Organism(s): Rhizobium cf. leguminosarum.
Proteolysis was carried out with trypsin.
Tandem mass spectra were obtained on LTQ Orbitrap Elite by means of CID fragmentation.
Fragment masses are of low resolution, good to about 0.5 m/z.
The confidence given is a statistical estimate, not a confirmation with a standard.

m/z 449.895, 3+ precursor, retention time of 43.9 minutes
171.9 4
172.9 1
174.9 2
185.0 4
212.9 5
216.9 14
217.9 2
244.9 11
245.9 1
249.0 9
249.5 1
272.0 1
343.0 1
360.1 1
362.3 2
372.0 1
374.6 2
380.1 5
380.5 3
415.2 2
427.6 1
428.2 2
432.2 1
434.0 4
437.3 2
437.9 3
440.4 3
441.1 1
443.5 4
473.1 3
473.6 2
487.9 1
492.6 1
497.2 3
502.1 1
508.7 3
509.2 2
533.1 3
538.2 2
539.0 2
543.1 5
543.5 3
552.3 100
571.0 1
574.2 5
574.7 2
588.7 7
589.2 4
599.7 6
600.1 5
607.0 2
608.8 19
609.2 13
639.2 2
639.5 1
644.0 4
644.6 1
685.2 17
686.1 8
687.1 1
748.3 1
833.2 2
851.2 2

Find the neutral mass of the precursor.
1346.663 Da, found by subtracting 1.00728 from the m/z and multiplying the difference by 3.

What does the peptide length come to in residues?
The peptide is 12 residues long.

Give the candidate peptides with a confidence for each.
MLSAADFDPKPR, probability 99%

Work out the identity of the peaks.
b2 (244.9) | y4^2 (249.0) | y6^2 (380.5) | y7^2 (437.9) | y4 (497.2) | y9^2 (508.7) | y10^2 (552.3) | b6 (589.2) | y11^2 (608.8)

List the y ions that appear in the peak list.
y4, y6, y7, y9, y10 and y11.

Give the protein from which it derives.
4-hydroxy-3-methylbut-2-en-1-yl diphosphate synthase (flavodoxin) (ispG, A0A1B1CD33, Rhizobium leguminosarum), residues 1 to 12.